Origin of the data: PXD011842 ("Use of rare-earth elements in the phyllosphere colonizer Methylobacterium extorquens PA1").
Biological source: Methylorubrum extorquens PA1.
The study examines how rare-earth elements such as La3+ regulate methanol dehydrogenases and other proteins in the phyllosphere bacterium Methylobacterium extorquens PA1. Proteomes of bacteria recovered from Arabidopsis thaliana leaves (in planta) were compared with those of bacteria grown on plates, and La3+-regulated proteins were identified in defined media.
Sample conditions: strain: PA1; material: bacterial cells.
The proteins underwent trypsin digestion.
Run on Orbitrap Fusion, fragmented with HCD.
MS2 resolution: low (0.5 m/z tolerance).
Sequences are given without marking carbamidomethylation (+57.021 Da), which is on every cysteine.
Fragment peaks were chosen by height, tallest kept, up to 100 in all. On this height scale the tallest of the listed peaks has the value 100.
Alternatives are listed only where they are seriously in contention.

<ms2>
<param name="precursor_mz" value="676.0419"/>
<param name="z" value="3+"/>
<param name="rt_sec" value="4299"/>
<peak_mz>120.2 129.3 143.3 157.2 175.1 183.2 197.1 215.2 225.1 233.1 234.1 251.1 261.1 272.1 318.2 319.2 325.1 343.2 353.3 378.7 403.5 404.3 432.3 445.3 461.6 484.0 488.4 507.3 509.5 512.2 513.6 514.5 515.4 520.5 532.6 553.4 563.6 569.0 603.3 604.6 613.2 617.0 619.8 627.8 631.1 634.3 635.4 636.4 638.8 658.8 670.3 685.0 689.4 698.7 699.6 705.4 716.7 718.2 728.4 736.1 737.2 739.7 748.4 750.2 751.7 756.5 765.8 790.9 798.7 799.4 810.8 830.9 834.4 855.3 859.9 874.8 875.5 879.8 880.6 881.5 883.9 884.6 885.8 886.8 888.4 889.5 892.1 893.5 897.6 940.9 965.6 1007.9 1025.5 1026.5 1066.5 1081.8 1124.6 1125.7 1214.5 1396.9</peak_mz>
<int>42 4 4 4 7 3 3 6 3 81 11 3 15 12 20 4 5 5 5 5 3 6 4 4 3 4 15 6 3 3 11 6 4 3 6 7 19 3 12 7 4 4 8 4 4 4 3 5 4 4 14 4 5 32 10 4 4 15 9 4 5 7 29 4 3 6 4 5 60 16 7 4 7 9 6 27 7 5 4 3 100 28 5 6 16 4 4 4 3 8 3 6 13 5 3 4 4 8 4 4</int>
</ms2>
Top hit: FLGLTVGTIVHGLDDGQRK
Confidence in the match: very strong, 99%
Also possible: none close
Formula: C90H148N26O27 | Calculated mass: 2025.1007 Da | Protein match: Protein translocase subunit SecA (secA, B7KUB4) | Position in protein: 149-167 | Order taken from the database: F1-L2, L4-T5, G7-I9, G12-L13, G16-R18
Peak assignments: {"imm F": 120.2, "a2": 233.1, "b2": 261.1, "b3": 318.2, "y4": 488.4, "y9²⁺": 513.6, "y5": 603.3, "y13²⁺": 698.7, "y6": 718.2, "y14²⁺": 748.4, "y15²⁺ or b16²⁺": 798.7, "y16²⁺": 855.3, "y17²⁺": 883.9, "b9-H2O": 884.6, "y8": 888.4, "y8 M+1": 889.5, "b18²⁺": 940.9, "y9": 1025.5, "y9 M+1": 1026.5, "y10": 1124.6}